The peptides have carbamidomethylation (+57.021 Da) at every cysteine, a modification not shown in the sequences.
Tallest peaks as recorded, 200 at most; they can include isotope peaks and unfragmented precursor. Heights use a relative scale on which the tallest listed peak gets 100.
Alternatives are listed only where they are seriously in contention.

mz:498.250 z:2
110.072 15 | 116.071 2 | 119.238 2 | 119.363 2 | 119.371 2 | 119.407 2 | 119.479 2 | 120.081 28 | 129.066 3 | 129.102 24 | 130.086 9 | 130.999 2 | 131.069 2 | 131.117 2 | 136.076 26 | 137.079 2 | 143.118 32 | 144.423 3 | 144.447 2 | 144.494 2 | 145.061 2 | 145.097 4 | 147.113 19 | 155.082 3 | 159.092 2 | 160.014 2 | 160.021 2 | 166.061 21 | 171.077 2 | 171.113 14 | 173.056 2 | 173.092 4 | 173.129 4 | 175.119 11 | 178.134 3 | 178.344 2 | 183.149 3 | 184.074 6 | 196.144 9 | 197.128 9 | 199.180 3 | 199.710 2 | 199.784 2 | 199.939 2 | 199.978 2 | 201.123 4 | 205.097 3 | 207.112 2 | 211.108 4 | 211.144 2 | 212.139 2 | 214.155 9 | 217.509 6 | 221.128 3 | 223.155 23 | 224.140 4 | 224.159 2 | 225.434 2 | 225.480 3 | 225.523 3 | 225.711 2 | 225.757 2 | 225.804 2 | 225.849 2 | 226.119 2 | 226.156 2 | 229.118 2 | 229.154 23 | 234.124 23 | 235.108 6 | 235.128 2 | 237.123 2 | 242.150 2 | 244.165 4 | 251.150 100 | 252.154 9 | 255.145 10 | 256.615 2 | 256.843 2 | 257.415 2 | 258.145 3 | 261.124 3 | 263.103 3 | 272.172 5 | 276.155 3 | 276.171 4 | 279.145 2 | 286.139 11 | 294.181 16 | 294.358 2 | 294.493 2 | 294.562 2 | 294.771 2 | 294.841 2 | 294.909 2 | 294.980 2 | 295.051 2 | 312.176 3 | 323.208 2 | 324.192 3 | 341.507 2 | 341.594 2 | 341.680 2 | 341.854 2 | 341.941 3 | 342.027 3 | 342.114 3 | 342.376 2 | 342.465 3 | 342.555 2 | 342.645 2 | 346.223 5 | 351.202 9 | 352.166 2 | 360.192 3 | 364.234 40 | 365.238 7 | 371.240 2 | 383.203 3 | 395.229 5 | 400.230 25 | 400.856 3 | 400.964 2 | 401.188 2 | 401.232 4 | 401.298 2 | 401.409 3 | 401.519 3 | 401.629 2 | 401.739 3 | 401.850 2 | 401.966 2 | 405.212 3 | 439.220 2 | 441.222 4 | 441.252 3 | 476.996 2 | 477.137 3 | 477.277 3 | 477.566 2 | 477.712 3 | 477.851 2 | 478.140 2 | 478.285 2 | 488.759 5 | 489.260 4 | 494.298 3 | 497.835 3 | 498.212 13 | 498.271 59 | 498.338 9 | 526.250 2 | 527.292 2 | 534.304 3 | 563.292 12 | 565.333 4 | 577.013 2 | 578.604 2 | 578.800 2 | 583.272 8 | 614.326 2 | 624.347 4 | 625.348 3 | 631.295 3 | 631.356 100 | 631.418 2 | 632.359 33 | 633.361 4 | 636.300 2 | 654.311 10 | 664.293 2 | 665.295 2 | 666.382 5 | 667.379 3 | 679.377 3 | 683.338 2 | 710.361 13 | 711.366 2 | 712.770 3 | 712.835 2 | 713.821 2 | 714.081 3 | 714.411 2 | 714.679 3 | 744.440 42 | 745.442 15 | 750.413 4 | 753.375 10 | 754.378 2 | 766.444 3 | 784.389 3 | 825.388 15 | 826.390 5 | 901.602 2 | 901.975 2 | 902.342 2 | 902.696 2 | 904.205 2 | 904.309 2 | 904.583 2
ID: GIDFYPAGR
How sure: 99%
Other contenders: none in contention
Modified residues: none
Elemental formula: C46H66N12O13
Calculated mass: 994.4872 Da
Explained intensity: 16%
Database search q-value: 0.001
From protein: Homoaconitase, mitochondrial (A0A0F7SF17)
Location: 115-123
Organism: Phaffia rhodozyma
Stretches of unproven order: G1-I2, P6-G8
Explained peaks:
- 120.08: imm(F)
- 136.08: imm(Y)
- 137.08: imm(Y) M+1
- 143.12: a2
- 171.11: b2
- 175.12: y1
- 226.12: internal PAG
- 258.15: a3
- 286.14: b3
- 383.20: y4-NH3
- 400.23: y4
- 563.29: y5
- 710.36: y6
- 711.37: y6 M+1
- 825.39: y7
- 826.39: y7 M+1

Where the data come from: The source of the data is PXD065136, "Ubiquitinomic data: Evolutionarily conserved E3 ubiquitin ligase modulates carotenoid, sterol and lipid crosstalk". organism=Phaffia rhodozyma. The sample: strain: CBS 6938; material: cells; time: 12 h culture; extract: K-ε-GG ubiquitin remnant peptide enrichment. Proteins were digested with trypsin. Data were collected with HCD fragmentation on Q Exactive HF-X.